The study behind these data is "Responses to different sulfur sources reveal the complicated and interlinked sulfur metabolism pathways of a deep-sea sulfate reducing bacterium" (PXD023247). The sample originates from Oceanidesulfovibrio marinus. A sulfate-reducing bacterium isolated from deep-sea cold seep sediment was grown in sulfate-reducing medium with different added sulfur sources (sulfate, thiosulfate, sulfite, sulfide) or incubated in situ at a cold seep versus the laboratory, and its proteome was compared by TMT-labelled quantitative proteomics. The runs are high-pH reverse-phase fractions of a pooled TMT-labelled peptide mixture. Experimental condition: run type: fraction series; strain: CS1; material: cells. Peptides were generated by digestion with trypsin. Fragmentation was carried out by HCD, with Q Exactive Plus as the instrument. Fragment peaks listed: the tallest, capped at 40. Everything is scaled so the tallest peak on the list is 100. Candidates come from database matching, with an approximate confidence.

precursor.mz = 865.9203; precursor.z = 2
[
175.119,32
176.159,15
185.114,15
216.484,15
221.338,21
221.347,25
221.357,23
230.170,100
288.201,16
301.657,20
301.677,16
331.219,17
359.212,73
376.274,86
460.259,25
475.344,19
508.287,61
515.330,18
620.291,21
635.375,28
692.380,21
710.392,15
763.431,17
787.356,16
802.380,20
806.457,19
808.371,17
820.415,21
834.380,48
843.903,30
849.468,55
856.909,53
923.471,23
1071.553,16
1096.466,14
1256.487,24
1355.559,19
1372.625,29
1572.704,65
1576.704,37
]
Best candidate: [+229.1629]-ETC[+57.0215]TSC[+57.0215]GAC[+57.0215]VK[+229.1629]
Estimated probability: 99%
Modified residues: a TMT 6/10/11-plex tag on the N-terminus, carbamidomethylation on C3, carbamidomethylation on C6, carbamidomethylation on C9 and a TMT 6/10/11-plex tag on K11
Chemical formula: C63[13C]8H121N17[15N]2O24S3
Monoisotopic mass: 1729.8203 Da
Precursor mass error: +3.3 ppm
Share of listed intensity explained: 47%
Precursor neutral mass: 1729.826 Da
Peak identities:
[
175.119,32 <?>
176.159,15 <?>
185.114,15 <?>
216.484,15 <?>
221.338,21 <?>
221.347,25 <?>
221.357,23 <?>
230.170,100 <whole tag>
288.201,16 <?>
301.657,20 <?>
301.677,16 <?>
331.219,17 <a1>
359.212,73 <b1>
376.274,86 <y1>
460.259,25 <b2>
475.344,19 <y2>
508.287,61 <?>
515.330,18 <?>
620.291,21 <b3>
635.375,28 <y3>
692.380,21 <?>
710.392,15 <?>
763.431,17 <y5>
787.356,16 <?>
802.380,20 <?>
806.457,19 <?>
808.371,17 <b5>
820.415,21 <?>
834.380,48 <?>
843.903,30 <?>
849.468,55 <?>
856.909,53 <prec-H2O^2>
923.471,23 <y6>
1071.553,16 <?>
1096.466,14 <b8>
1256.487,24 <b9>
1355.559,19 <b10>
1372.625,29 <y10>
1572.704,65 <?>
1576.704,37 <?>
]